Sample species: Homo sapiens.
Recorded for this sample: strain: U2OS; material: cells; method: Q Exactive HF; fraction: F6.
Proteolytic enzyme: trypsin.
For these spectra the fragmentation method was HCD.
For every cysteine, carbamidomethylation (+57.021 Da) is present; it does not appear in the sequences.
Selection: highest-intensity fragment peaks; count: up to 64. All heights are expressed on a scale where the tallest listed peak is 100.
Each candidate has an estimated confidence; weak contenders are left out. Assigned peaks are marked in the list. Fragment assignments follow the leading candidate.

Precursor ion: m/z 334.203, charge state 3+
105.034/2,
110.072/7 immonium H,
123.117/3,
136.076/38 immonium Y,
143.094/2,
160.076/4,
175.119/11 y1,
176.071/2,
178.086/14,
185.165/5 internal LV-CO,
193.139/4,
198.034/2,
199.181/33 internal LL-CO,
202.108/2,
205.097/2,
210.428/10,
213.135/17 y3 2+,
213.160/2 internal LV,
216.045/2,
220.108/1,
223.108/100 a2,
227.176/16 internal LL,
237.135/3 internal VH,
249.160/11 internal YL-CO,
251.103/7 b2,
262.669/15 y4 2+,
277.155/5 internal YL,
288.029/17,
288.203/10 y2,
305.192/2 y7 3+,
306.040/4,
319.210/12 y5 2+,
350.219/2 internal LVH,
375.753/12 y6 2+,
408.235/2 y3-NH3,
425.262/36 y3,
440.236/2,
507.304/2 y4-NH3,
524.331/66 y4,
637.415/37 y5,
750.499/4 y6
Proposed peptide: SYLLVHIR
Probability: 99%
Chemical formula: C47H77N13O11; Calculated monoisotopic mass: 999.5866 Da; Bonds covered: 7 of 7; From protein: Zinc finger protein 26 (ZNF26, P17031); Location: 327-334; Species: Homo sapiens